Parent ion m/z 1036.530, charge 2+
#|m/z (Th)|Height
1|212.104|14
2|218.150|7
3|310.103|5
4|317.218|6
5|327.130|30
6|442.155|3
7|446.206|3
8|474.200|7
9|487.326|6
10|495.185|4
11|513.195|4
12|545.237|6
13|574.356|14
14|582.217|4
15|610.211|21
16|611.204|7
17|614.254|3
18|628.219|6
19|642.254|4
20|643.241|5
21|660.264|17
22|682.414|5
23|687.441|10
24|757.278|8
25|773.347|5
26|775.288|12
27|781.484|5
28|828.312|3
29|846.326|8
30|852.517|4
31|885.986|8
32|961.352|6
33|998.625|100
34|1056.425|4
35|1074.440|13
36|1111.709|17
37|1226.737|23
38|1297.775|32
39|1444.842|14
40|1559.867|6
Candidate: EGDPNDFADIPTLLSGLVAK, 99%
Mods: none | Matched intensity: 89% | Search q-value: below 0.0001 | Protein match: Putative carboxymethylenebutenolidase (ysgA, Q8X8L4) | Protein positions: 95-114 | Protein's organism: Escherichia coli | Observed mass: 2071.045 Da | Order not shown by the fragments: E1-D3, P4-N5, P11-L13, G16-L17, A19-K20
Annotation:
m/z 212.10: internal PN
m/z 218.15: y2
m/z 317.22: y3
m/z 327.13: internal DPN
m/z 442.16: internal DPND
m/z 474.20: internal PNDF
m/z 487.33: y5
m/z 495.19: b5-H2O
m/z 513.20: b5
m/z 545.24: internal PNDFA
m/z 574.36: y6
m/z 610.21: b6-H2O
m/z 628.22: b6
m/z 660.26: internal PNDFAD
m/z 687.44: y7
m/z 757.28: b7-H2O
m/z 775.29: b7
m/z 828.31: b8-H2O
m/z 846.33: b8
m/z 885.99: y17 2+
m/z 961.35: b9
m/z 998.63: y10
m/z 1056.43: b10-H2O
m/z 1074.44: b10
m/z 1111.71: y11
m/z 1226.74: y12
m/z 1297.78: y13
m/z 1444.84: y14
m/z 1559.87: y15

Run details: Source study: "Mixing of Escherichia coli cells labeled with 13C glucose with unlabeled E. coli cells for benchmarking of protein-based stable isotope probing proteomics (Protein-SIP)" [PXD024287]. The biological material was derived from Escherichia coli. Recorded for this sample: strain: K-12; material: cell pellet; medium: M9 minimal medium with glucose. The digesting enzyme was trypsin. Fragmentation was carried out by HCD, with Q Exactive Plus as the instrument.